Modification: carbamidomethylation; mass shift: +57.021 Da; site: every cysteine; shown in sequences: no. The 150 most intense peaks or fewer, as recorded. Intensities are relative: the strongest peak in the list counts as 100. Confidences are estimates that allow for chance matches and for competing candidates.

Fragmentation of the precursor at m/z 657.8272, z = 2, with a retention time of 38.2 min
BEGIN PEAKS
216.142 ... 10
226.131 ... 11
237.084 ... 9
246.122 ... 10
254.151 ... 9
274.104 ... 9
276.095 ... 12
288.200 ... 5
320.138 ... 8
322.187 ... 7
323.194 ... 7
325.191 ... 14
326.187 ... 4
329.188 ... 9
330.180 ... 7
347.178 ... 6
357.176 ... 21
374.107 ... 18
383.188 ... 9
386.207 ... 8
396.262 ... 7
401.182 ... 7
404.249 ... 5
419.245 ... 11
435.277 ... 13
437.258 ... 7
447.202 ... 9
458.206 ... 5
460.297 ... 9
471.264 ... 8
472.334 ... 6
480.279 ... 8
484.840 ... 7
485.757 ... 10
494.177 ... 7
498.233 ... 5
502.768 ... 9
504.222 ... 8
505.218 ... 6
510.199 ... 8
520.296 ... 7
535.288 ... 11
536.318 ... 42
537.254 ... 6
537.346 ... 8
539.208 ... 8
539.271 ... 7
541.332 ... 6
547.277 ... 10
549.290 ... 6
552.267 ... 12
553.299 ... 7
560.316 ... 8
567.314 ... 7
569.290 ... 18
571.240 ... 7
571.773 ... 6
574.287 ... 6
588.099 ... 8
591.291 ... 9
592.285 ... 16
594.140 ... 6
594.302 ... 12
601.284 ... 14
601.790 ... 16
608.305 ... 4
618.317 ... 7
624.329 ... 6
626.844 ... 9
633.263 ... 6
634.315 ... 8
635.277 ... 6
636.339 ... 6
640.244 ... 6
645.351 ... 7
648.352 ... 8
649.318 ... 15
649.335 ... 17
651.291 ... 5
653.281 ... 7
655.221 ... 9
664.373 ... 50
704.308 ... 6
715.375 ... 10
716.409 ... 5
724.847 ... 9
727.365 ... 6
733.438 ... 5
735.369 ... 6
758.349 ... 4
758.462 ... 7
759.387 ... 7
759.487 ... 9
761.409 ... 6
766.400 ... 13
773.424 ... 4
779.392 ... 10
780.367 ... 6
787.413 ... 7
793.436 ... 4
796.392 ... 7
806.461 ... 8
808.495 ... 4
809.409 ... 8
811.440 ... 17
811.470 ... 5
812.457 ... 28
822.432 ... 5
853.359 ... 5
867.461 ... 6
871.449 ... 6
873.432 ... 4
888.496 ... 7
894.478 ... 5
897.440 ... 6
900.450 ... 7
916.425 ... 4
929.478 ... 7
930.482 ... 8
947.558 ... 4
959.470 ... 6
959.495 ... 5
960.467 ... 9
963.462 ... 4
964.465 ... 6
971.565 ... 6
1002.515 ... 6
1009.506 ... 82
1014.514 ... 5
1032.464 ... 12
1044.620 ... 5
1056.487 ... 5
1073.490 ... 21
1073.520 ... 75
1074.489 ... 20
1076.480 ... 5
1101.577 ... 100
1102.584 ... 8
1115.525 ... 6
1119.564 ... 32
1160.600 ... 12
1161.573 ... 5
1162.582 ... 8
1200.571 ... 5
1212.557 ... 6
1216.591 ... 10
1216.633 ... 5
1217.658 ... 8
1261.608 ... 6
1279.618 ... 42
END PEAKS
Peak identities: [(288.200, "y(2)"), (435.277, "y(3)"), (536.318, "y(4)"), (664.373, "y(5)"), (811.440, "y(6)"), (1073.520, "y(8)"), (537.254, "y(8)(2+)"), (601.284, "y(9)(2+)"), (357.176, "b(3)"), (504.222, "b(4)"), (651.291, "b(5)"), (793.436, "y(6)-18"), (894.478, "y(7)-64"), (1009.506, "y(8)-64"), (1056.487, "y(8)-17"), (569.290, "y(9)-64(2+)"), (592.285, "y(9)-18(2+)"), (633.263, "b(5)-18"), (329.188, "a(3)"), (649.318, "precursor-17(2+)"), (601.790, "y(9)(2+) M+1")]
Likeliest peptide: LQDM[Oxidation]FQTFLR
ID confidence: very strong
PTMs: oxidation on M4 | Elemental formula: C59H91N15O17S | Error: -3.0 ppm | Cleavages seen: 8 of 9 | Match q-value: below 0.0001 | Source protein: Flagellar FliL protein (fliL, B8GXB6) | Location: 152-161 | Organism: Caulobacter vibrioides | Precursor neutral mass: 1313.640 Da

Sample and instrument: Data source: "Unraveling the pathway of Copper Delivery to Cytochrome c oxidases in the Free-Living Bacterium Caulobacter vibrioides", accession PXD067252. The origin of the sample is Caulobacter vibrioides NA1000. Sample conditions: strain: NA1000; material: whole cells. The proteins underwent trypsin digestion. Note that the instrument was timsTOF Pro.